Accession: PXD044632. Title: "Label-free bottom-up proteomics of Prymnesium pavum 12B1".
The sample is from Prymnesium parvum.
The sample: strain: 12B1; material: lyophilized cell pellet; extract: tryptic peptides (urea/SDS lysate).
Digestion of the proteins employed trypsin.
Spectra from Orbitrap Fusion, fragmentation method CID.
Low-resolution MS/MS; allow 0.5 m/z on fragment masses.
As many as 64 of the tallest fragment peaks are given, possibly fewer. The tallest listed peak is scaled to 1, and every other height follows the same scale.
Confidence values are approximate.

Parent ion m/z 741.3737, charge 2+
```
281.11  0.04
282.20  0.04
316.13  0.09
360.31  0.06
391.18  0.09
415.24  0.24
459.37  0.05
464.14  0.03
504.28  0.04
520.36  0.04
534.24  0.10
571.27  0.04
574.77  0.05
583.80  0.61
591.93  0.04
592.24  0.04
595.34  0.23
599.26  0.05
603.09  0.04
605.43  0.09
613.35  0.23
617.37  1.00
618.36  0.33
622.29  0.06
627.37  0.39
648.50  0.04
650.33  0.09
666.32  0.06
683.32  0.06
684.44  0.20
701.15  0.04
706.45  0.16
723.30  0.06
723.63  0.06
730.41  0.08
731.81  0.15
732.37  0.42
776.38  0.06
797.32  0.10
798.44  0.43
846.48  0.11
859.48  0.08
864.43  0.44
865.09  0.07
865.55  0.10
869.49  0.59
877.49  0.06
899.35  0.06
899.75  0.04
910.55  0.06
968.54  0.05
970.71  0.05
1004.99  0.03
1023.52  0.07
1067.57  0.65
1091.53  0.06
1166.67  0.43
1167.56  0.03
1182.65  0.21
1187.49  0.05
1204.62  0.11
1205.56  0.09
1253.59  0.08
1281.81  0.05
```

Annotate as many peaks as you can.
b3+ = 316.13, y3+ = 391.18, y4+ = 504.28, y10++ = 583.80, b6-H2O+ = 595.34, y5+ = 605.43, b6+ = 613.35, y11++ = 627.37, y6+ = 706.45, precursor-H2O++ = 732.37, b7+ = 776.38, b8-H2O+ = 859.48, y7+ = 869.49, b8+ = 877.49, y8+ = 968.54, b10+ = 1091.53, y10+ = 1166.67, y10+ isotope = 1167.56, y11+ = 1253.59

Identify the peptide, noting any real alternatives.
DLSPTVYTTITDR 0.99

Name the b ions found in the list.
b3, b6, b7, b8 and b10.